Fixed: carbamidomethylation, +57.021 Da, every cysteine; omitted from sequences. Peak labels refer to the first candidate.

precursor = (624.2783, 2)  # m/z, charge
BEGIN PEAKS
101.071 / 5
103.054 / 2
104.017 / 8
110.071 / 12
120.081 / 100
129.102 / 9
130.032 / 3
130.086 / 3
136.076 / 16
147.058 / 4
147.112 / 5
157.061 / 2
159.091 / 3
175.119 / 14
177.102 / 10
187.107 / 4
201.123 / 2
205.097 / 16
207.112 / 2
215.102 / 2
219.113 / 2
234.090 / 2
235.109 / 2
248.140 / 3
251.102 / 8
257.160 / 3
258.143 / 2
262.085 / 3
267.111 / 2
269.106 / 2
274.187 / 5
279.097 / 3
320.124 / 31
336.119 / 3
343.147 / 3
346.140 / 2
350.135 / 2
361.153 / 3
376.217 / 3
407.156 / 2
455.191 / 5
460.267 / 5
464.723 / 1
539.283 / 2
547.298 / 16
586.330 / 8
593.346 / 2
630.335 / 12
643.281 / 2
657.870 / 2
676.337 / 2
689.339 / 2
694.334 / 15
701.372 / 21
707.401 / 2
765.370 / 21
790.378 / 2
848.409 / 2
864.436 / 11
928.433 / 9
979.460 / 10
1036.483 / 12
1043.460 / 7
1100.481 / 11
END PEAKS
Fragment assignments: 120.081 imm(F); 136.076 imm(Y); 159.091 imm(W); 175.119 y1; 177.102 a2; 205.097 b2; 207.112 internal YA-CO; 235.109 internal YA; 251.102 internal DY-CO; 257.160 y2-NH3; 274.187 y2; 279.097 internal DY; 320.124 b3; 336.119 internal GDY; 350.135 internal DYA; 407.156 internal GDYA; 460.267 y3; 464.723 y7++; 547.298 y4; 630.335 y5-CH4SO; 694.334 y5; 701.372 y6-CH4SO; 765.370 y6; 864.436 y7-CH4SO; 928.433 y7; 979.460 y8-CH4SO; 1036.483 y9-CH4SO; 1043.460 y8; 1100.481 y9
Hits:
  FGDYAM(ox)SWVR | secure
Chemical formula: C57H78N14O16S | Calculated mass: 1246.5441 Da | Mass error: -1.6 ppm | Share of listed intensity explained: 76% | Backbone bonds with an ion: 9 of 9 | Protein match: Immunoglobulin heavy variable 3-49 (IGHV3-49, A0A0A0MS15) | Protein positions: 48-57 | Taxon: Homo sapiens | Observed mass: 1246.542 Da | Order not shown by the fragments: none

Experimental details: The analysed material came from Homo sapiens. Conditions of this sample: material: serum antibodies; extract: desmoglein affinity-purified (bound) fraction; method: LC-MS/MS, Q Exactive Plus. The method of fragmentation was HCD.